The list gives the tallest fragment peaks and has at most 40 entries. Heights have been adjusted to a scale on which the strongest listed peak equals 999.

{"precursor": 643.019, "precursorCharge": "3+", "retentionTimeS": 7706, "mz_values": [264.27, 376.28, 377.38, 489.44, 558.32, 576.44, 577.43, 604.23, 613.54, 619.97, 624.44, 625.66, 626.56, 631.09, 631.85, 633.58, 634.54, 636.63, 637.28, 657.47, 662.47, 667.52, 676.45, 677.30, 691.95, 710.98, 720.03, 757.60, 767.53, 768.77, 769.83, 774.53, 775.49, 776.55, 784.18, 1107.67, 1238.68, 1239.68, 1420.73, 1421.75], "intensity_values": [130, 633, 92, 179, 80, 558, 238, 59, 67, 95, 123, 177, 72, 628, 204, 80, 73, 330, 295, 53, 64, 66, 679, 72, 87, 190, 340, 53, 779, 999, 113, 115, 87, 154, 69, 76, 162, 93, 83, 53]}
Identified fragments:
376.28 → y1+ +K(+229.16)
489.44 → y2+ +L
576.44 → y3+ +S
691.95 → y10++
774.53 → b8+
1107.67 → b11+ +FAD
1238.68 → b12+ +M
619.97 → b12++
676.45 → b13++ +I
720.03 → b14++ +S
776.55 → b15++ +L
667.52 → b13-H2O++
1420.73 → b14-H2O+
710.98 → b14-H2O++
767.53 → b15-H2O++
637.28 → precursor-H2O+++
377.38 → y1+ 13C
1239.68 → b12+ 13C
Suggested sequence: SGSLSLTQFADMISLK(+229.16)
Assignment confidence: good
Molecular formula: C82[13C]4H144N19[15N]O27S | Calculated monoisotopic mass: 1926.0335 Da | Intensity explained: 55% | Bonds covered: 7 of 15 | Protein match: Desmoplakin (DSP, P15924) | Location: 2549-2564 | Taxon: Homo sapiens | Measured neutral mass: 1926.035 Da | Residues the ladder does not order: S1-L6, T7-Q8, F9-D11

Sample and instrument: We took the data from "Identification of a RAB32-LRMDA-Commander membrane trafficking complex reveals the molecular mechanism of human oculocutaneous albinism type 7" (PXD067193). The sample originates from Homo sapiens. The sample: material: GFP-trap pulldown from cultured cells; treatment: GFP-trap pull-down; method: TMT 10plex, high-pH fractionated, SPS-MS3, Proteome Discoverer result file. The peptides result from digestion with trypsin. Fragmentation by CID. Expect fragment mass errors of up to 0.5 m/z.